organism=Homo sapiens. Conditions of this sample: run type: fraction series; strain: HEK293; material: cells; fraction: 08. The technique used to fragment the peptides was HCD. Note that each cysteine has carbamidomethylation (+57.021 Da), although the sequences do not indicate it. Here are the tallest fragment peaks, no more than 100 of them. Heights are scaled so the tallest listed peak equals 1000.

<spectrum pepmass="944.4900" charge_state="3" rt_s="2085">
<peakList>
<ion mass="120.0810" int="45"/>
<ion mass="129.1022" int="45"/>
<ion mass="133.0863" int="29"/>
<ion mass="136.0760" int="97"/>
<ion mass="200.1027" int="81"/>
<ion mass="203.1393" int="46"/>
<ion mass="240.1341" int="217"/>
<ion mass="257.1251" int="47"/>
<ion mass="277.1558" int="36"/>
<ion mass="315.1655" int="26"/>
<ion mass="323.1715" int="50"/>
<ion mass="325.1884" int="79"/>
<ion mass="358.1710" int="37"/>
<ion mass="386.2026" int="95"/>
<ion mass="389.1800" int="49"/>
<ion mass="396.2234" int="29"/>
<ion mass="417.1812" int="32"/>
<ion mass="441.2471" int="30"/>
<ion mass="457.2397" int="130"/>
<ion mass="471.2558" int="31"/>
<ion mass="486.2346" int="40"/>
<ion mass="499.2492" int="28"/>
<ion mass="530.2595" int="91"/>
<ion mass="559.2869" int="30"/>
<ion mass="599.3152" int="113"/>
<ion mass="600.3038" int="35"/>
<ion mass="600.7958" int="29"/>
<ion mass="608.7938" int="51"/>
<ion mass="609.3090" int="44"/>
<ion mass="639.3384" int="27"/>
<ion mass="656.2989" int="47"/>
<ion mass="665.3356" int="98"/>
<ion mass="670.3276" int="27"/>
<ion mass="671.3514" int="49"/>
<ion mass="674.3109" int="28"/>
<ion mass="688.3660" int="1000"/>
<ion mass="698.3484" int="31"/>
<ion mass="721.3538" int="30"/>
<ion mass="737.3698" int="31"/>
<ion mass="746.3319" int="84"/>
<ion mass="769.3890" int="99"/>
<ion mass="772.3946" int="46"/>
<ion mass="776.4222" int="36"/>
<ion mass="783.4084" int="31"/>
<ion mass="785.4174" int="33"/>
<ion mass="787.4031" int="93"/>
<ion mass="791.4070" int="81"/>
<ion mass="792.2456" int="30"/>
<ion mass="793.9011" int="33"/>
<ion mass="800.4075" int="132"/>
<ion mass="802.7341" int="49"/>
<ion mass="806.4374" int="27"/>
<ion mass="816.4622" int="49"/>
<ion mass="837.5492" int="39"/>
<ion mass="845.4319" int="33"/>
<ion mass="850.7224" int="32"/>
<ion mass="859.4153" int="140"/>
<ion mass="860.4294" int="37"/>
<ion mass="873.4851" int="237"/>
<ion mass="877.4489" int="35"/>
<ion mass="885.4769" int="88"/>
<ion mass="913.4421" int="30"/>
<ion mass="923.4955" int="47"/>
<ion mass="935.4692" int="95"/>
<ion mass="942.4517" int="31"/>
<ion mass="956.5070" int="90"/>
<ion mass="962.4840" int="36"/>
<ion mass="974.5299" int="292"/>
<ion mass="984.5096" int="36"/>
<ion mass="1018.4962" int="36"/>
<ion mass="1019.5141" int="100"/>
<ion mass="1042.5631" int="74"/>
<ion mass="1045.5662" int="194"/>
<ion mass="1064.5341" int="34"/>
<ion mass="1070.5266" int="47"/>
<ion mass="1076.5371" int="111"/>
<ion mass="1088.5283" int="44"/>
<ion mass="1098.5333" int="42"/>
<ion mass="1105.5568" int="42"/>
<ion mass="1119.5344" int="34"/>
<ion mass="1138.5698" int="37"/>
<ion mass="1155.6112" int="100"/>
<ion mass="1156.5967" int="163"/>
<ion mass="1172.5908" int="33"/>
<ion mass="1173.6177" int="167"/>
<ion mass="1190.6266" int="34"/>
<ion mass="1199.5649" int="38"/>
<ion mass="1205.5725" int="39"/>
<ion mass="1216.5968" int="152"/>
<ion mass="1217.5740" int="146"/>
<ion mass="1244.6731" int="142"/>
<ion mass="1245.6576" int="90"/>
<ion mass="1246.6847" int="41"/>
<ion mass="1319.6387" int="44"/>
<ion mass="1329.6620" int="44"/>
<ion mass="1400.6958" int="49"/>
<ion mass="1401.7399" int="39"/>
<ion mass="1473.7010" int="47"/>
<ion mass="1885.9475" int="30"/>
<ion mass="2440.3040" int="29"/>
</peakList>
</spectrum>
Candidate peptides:
- ASVPDGFLSELTQQLAQATGKPPQYIA picked at isotope +1 - strong
Formula: C127H200N32O41 | Calculated mass: 2829.4549 Da | Backbone bonds with an ion: 11 of 26 | From protein: Macrophage migration inhibitory factor (MIF, P14174) | Protein positions: 13-39 | Species: Homo sapiens | Order not fixed by the main ion series: A1-F7, S9-Q14, P22-Y25, I26-A27
Fragment matches:
120.08 immonium F
136.08 immonium Y
200.10 internal AQ
203.14 y_2
240.13 b_3-H2O
257.13 internal QQ
277.16 internal YI
323.17 internal PPQ
358.17 internal TQQ
389.18 internal PQY
441.25 internal QQLA
471.26 internal LTQQ
486.23 internal PPQY
530.26 internal PDGFL
599.32 internal PPQYI
656.30 b_7-H2O
671.35 y_6-NH3
674.31 b_7
688.37 y_6
769.39 b_8-H2O
787.40 b_8
816.46 y_7
873.49 y_8
956.51 y_9-H2O
974.53 y_9
1045.57 y_10
1098.53 b_11-H2O
1155.61 y_11-H2O
1156.60 y_11-NH3
1172.59 y_22-NH3++
1173.62 y_11
1244.67 y_12
1473.70 b_14